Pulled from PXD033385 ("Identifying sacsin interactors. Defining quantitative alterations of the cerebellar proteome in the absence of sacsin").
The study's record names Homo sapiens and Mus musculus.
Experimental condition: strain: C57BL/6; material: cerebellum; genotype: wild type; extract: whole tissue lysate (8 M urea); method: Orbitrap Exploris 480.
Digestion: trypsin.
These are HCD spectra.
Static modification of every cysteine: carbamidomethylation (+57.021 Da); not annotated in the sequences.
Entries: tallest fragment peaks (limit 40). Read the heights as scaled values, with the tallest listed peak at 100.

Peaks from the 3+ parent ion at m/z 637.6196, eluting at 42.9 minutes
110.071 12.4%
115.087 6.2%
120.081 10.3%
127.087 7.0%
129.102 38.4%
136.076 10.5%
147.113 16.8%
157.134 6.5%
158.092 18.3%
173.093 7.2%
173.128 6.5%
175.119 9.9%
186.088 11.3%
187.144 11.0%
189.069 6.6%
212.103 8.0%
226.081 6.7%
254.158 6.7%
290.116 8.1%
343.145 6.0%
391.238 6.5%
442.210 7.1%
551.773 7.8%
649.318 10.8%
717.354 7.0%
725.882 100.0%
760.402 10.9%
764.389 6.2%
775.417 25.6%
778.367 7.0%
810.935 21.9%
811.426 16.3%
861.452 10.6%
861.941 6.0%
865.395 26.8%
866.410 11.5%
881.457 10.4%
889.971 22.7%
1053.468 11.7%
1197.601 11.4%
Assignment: NATELQNSGMSEEELMK [fairly confident, 90%]
Modified residues: none; Monoisotopic mass: 1909.8397 Da; Mass error: -1.4 ppm; Intensity explained: 27%; Protein: Peroxisomal biogenesis factor 19 (Pex19, Q8VCI5); Position in protein: 139-155; Organism: Mus musculus; Measured neutral mass: 1909.837 Da; Residues whose order the peaks leave open: N1-A2, T3-S8, G9-M10, L15-M16
Marked peaks:
147.11 → y1
391.24 → y3
649.32 → y5
778.37 → y6
865.40 → y7
1053.47 → y9
186.09 → b2
129.10 → y1-18
158.09 → a2